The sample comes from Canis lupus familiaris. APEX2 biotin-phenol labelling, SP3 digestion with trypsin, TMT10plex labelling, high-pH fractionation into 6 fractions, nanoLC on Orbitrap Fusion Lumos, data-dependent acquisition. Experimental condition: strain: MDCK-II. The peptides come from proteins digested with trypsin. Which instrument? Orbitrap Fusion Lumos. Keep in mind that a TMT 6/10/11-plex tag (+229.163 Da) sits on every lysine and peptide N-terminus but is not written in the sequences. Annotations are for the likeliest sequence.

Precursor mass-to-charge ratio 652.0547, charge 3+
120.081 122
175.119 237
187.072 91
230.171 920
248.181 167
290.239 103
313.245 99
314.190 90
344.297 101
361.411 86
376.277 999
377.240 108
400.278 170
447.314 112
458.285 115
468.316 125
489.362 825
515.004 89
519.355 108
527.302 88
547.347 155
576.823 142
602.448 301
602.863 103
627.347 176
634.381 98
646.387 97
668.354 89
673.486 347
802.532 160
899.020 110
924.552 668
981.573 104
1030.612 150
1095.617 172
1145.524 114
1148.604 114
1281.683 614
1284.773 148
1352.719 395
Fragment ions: y1 (376.277), intact tag (230.171), y2 (489.362), b6 (924.552), b10 (1281.683), b11 (1352.719), y4 (673.486), y3 (602.448), b8 (1095.617), y5 (802.532), y8 (1030.612), b9^2+ (576.823), b2-NH3 (468.316), b7 (981.573), precursor-NH3^3+ (646.387), GE internal (187.072), b11-NH3^2+ (668.354)
Top hit: RVPINDGNGEAILK (prob. 99%)
Modifications: only the fixed ones | Formula: C80[13C]8H150N22[15N]2O25 | Monoisotopic mass: 1953.1413 Da | Precursor mass error: +0.5 ppm | Share of listed intensity explained: 69% | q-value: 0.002 | Protein's organism: Bos taurus | Precursor neutral mass: 1953.142 Da